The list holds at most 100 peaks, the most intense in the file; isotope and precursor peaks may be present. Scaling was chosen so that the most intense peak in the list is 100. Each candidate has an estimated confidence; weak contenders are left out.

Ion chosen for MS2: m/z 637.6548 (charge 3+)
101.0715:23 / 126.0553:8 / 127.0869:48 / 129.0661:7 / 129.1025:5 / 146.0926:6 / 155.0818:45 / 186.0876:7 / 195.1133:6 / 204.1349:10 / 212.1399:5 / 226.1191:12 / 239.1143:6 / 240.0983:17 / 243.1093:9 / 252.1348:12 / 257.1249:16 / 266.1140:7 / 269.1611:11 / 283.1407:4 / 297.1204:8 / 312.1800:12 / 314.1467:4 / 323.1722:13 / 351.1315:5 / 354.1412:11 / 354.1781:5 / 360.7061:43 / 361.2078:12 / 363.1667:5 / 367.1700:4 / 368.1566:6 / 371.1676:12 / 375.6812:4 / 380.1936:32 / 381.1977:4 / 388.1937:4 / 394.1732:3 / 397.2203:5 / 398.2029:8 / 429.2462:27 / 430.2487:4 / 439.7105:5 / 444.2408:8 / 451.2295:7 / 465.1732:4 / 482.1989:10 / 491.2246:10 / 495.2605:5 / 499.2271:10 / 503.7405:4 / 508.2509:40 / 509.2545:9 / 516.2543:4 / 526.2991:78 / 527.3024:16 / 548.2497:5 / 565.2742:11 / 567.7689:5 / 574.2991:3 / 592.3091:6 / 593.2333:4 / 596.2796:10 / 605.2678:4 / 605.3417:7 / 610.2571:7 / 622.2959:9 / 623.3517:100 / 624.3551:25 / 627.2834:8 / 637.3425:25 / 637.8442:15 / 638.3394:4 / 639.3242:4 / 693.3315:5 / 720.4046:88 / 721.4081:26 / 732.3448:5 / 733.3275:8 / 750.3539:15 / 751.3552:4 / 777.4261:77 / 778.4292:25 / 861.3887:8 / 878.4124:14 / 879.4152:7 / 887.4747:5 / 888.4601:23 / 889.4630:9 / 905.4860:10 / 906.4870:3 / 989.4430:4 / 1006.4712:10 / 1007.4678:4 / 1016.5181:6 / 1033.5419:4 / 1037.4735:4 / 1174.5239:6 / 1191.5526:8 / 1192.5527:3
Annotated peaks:
immonium Q: 101.0715
a2: 127.0869
y1-H2O: 129.1025
b2: 155.0818
int. QG: 186.0876
int. PP: 195.1133
y2: 204.1349
int. PQ: 226.1191
int. QGG: 243.1093
b3: 252.1348
int. QQ: 257.1249
int. QGP: 283.1407
y6^2: 312.1800
int. QQG: 314.1467
int. PPQ: 323.1722
int. PQQ: 354.1781
y7^2: 360.7061
y7^2 isotope: 361.2078
b4-NH3: 363.1667
int. QQGG: 371.1676
b4: 380.1936
b4 isotope: 381.1977
y4: 429.2462
y4 isotope: 430.2487
int. PPQQ: 451.2295
b5-NH3: 491.2246
b5: 508.2509
b5 isotope: 509.2545
y5: 526.2991
y5 isotope: 527.3024
b6-NH3: 548.2497
b6: 565.2742
int. PPPPQG: 574.2991
int. PQQGGQ: 596.2796
b7-NH3: 605.2678
b7: 622.2959
y6: 623.3517
y6 isotope: 624.3551
y7: 720.4046
y7 isotope: 721.4081
b8-H2O: 732.3448
b8-NH3: 733.3275
b8: 750.3539
b8 isotope: 751.3552
y8: 777.4261
y8 isotope: 778.4292
b9-NH3: 861.3887
b9: 878.4124
b9 isotope: 879.4152
y9-NH3: 888.4601
y9-NH3 isotope: 889.4630
y9: 905.4860
y9 isotope: 906.4870
b10-NH3: 989.4430
b10: 1006.4712
b10 isotope: 1007.4678
y10-NH3: 1016.5181
y10: 1033.5419
b12-NH3: 1174.5239
b12: 1191.5526
b12 isotope: 1192.5527
Proposed sequence: GPPQQGGQQQQGPPPPQGK [90%] or PGPQQGGQQQQGPPPPQGK [5%]
The peaks leave doubt about the order of one residue pair.
Molecular formula: C81H127N27O27
Theoretical neutral mass: 1909.9395 Da
Share of listed intensity explained: 80%
Bonds covered: 15 of 18
Source protein: Salivary acidic proline-rich phosphoprotein 1/2 (PRH1, P02810)
Protein's organism: Homo sapiens
Precursor neutral mass: 1909.943 Da
Residues whose order the peaks leave open: G1-P2, P16-Q17, G18-K19

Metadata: The biological source of the sample is Homo sapiens. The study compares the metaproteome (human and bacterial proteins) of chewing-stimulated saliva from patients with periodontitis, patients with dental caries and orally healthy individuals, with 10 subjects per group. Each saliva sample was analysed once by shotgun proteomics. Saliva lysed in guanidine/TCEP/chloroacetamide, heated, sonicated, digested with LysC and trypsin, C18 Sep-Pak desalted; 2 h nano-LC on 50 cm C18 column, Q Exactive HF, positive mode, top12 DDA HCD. Sample conditions: material: stimulated saliva; extract: LysC and trypsin digest; method: nano-LC C18 reversed phase, Q Exactive HF, top12 DDA HCD. MS2 fragmentation method: HCD.